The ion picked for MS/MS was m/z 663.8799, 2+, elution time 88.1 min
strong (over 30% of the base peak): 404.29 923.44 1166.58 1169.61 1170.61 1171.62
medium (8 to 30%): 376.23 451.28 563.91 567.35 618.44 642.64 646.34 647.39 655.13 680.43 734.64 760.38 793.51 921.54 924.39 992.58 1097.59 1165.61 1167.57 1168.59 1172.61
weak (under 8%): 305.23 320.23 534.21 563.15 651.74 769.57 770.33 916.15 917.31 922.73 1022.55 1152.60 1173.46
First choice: (tmtpro)-VYIIQAC(cam)R
Estimated confidence: 0.99
Also possible: nothing close
Mods: a TMTpro tag on the N-terminus and carbamidomethylation on C7 | Formula: C53[13C]7H100N14[15N]2O15S | Theoretical neutral mass: 1325.7450 Da | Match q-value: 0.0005 | Protein: Caspase-14 (CASP14, P31944) | Residues: 126-133
Peak assignments:
| m/z | ion |
|---|---|
| 376.23 | a1 |
| 404.29 | b1 |
| 534.21 | y4 |
| 567.35 | b2 |
| 647.39 | y5 |
| 655.13 | precursor-H2O++ |
| 680.43 | b3 |
| 760.38 | y6 |
| 793.51 | b4 |
| 921.54 | b5 |
| 922.73 | b5 isotope |
| 923.44 | y7 |
| 924.39 | y7 isotope |
| 992.58 | b6 |
| 1152.60 | b7 |

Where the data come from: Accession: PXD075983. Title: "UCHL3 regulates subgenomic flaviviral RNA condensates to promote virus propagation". Biological source: Homo sapiens. Biotin-labelled proteins captured on streptavidin magnetic beads, eluted by boiling, digested, TMT labelled, peptides fractionated; LC-MS/MS on Q Exactive Orbitrap. The peptides result from digestion with trypsin. Instrument: Q Exactive HF; fragmentation: CID. Low-resolution MS/MS; allow 0.5 m/z on fragment masses.